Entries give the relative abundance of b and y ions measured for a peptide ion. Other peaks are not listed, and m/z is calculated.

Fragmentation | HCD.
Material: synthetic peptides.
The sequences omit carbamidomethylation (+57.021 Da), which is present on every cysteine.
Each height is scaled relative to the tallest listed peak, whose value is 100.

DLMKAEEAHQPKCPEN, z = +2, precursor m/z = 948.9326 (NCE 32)
229.12 (I=40) = b2
359.16 (I=84) = y3
360.16 (I=19) = b3
519.19 (I=46) = y4
559.29 (I=26) = b5
647.28 (I=9) = y5
688.33 (I=15) = b6
689.84 (I=9) = b12++
744.33 (I=100) = y6
769.36 (I=15) = y13++
769.86 (I=25) = b13++
882.91 (I=23) = b15++
888.41 (I=15) = b8
1009.45 (I=23) = y8
1025.47 (I=30) = b9
1080.49 (I=19) = y9
1153.53 (I=60) = b10

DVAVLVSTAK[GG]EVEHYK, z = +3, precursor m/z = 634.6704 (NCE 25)
147.11 (I=2) = y1
215.10 (I=27) = b2
286.14 (I=22) = b3
310.18 (I=2) = y2
385.21 (I=9) = b4
447.24 (I=2) = y3
498.29 (I=2) = b5
576.28 (I=2) = y4
609.81 (I=3) = y9++
653.33 (I=13) = y10++
702.86 (I=22) = y11++
759.40 (I=51) = y12++
804.39 (I=1) = y6
808.94 (I=29) = y13++
844.45 (I=100) = y14++
1046.53 (I=2) = y7
1117.56 (I=1) = y8
1218.61 (I=1) = y9
1305.64 (I=4) = y10

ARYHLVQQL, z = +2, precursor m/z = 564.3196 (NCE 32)
132.10 (I=8) = y1
260.16 (I=15) = y2
264.64 (I=11) = b4++
321.18 (I=40) = b5++
370.71 (I=23) = b6++
388.22 (I=8) = y3
391.21 (I=3) = b3
434.74 (I=54) = b7++
498.77 (I=16) = b8++
528.27 (I=67) = b4
641.35 (I=62) = b5
740.42 (I=100) = b6
868.48 (I=65) = b7
996.54 (I=6) = b8

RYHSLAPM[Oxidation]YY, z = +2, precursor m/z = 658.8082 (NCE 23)
320.17 (I=3) = b2
345.14 (I=15) = y2
364.70 (I=3) = b6++
413.22 (I=6) = b7++
457.23 (I=6) = b3
486.74 (I=67) = b8++
492.18 (I=3) = y3
544.26 (I=3) = b4
568.27 (I=42) = b9++
589.23 (I=66) = y4
657.35 (I=22) = b5
660.27 (I=13) = y5
728.38 (I=100) = b6
825.44 (I=3) = b7
860.39 (I=2) = y7
972.47 (I=21) = b8
997.44 (I=1) = y8
1135.54 (I=2) = b9

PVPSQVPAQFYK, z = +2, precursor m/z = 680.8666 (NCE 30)
147.11 (I=6) = y1
197.13 (I=27) = b2
310.18 (I=8) = y2
377.20 (I=2) = y6++
457.24 (I=8) = y3
490.76 (I=1) = y8++
509.27 (I=3) = b5
582.81 (I=75) = y10++
585.30 (I=3) = y4
608.34 (I=4) = b6
632.34 (I=4) = y11++
656.34 (I=3) = y5
753.39 (I=100) = y6
852.46 (I=19) = y7
980.52 (I=7) = y8
1067.55 (I=18) = y9
1164.60 (I=50) = y10